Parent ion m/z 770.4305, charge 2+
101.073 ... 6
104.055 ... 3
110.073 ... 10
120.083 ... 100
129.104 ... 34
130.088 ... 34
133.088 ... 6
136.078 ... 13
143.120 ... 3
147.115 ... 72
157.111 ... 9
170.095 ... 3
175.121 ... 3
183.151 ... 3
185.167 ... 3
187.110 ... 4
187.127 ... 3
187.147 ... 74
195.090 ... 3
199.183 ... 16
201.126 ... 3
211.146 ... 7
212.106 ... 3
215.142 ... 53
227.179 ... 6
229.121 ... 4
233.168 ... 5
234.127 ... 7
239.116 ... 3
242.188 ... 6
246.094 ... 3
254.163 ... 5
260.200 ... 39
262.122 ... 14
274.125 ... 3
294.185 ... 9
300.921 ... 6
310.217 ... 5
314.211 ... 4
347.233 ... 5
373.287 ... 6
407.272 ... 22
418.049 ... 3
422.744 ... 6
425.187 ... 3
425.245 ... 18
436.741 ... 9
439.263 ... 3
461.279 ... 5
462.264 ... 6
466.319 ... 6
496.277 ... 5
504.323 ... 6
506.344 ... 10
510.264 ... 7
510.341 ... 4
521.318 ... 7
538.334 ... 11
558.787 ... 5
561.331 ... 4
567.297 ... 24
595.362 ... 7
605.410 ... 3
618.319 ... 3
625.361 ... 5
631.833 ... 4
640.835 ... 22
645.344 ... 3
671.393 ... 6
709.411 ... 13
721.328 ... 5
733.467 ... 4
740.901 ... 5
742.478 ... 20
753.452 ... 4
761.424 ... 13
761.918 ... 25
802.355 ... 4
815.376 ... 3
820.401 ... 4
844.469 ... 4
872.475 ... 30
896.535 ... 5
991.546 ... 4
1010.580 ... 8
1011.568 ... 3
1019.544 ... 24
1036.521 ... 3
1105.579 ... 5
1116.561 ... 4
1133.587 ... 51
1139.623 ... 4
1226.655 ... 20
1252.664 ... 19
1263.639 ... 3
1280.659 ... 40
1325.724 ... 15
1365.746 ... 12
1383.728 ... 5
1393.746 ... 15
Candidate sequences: {"RPLVENYFNFIK": "99%"}
Modifications: none; Calculated monoisotopic mass: 1538.8245 Da; Intensity explained: 60%; Bond coverage: 9 of 11; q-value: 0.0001; Observed mass: 1538.846 Da
Labelled peaks: 120.083: imm. F, 129.104: y1-H2O, 130.088: y1-NH3, 136.078: imm. Y, 147.115: y1, 183.151: internal PL-CO, 201.126: internal VE-CO, 211.146: internal PL, 229.121: internal VE, 234.127: internal FN-CO, 242.188: y2-H2O, 254.163: b2, 260.200: y2, 262.122: internal FN, 310.217: internal PLV, 407.272: y3, 425.187: internal NYF, 436.741: b7++, 439.263: internal PLVE, 466.319: b4, 521.318: y4, 558.787: b9-NH3++, 567.297: b9++, 595.362: b5, 631.833: b10-H2O++, 640.835: b10++, 709.411: b6, 761.424: p-H2O++, 761.918: p-NH3++, 872.475: b7, 991.546: a8, 1019.544: b8, 1116.561: b9-NH3, 1133.587: b9, 1252.664: a10, 1263.639: b10-NH3, 1280.659: b10, 1365.746: y11-H2O, 1393.746: b11

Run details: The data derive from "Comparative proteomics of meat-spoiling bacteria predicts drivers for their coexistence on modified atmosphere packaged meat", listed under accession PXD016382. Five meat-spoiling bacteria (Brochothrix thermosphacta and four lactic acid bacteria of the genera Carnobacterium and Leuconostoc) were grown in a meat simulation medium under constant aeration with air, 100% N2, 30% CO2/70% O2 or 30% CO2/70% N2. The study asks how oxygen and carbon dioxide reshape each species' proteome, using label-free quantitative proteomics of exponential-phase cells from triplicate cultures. Sample details: material: bacterial cells; medium: meat simulation medium; time: exponential growth phase. The digestion used trypsin. Acquired on Q Exactive HF-X with HCD.